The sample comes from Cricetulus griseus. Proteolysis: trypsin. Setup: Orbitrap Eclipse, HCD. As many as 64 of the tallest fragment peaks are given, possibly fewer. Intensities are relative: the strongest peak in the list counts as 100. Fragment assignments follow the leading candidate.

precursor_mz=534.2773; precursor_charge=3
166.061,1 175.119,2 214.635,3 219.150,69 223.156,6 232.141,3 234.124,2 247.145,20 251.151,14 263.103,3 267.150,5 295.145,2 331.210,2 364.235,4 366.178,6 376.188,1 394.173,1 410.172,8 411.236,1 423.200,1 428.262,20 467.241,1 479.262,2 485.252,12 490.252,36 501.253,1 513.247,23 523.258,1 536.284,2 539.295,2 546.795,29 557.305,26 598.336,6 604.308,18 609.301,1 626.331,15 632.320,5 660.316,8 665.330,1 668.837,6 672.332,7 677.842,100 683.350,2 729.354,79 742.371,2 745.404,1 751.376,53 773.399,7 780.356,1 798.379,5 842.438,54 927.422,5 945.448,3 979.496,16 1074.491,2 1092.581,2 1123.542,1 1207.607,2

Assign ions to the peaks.
y1 at 175.119, y2 at 232.141, y3 at 331.210, y4 at 428.262, y4(2+) at 214.635, y5 at 557.305, y6 at 672.332, y7 at 729.354, y8 at 842.438, y9 at 979.496, y9(2+) at 490.252, y10 at 1092.581, y10(2+) at 546.795, y11 at 1207.607, y11(2+) at 604.308, y12(2+) at 677.842, y13(2+) at 751.376, y13(3+) at 501.253, b2 at 247.145, y4-NH3 at 411.236, y5-H2O at 539.295, y12-H2O(2+) at 668.837, y13-H2O(2+) at 742.371, a2 at 219.150, internal LH-CO at 223.156, internal LH at 251.151, internal FD at 263.103, internal FF-CO at 267.150, internal FF at 295.145, internal LHI at 364.235, internal DLH at 366.178, internal FDL at 376.188, internal FFD at 410.172, internal HIGD at 423.200, internal DLHI at 479.262, internal FDLH at 513.247, internal FFDL at 523.258

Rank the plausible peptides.
* VFFDLHIGDEPVGR, 99%